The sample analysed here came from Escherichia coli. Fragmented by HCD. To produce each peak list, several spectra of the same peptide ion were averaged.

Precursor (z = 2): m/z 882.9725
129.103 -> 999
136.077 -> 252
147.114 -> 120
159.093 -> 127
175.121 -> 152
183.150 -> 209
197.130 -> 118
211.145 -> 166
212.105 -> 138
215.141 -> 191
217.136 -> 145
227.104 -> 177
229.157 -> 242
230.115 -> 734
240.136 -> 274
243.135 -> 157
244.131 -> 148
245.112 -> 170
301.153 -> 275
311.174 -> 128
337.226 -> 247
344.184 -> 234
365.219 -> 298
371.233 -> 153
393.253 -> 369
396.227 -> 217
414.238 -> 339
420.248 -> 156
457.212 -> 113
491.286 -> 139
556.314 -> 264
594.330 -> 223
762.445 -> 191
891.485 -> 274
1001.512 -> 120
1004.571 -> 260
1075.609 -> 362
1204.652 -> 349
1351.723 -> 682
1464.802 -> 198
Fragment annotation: 147.11 = y1 +K; 420.25 = y4 +TAT; 491.29 = y5 +A; 762.45 = y8 +SAL; 891.49 = y9 +E; 1004.57 = y10 +L; 1075.61 = y11 +A; 1204.65 = y12 +E; 1351.72 = y13 +F; 1464.80 = y14 +I; 301.15 = b2 +EK[+43.0058]; 414.24 = b3 +I; 129.10 = y1-H2O; 396.23 = b3-H2O; 244.13 = int(ATA)
Peptide candidates:
  EK[+43.0058]IFEALESALATATK: uncertain
  [+43.0058]-EKIFEALESALATATK: uncertain
Protein match: Transcription termination/antitermination protein NusA (nusA, P0AFF6); Residues: 21-36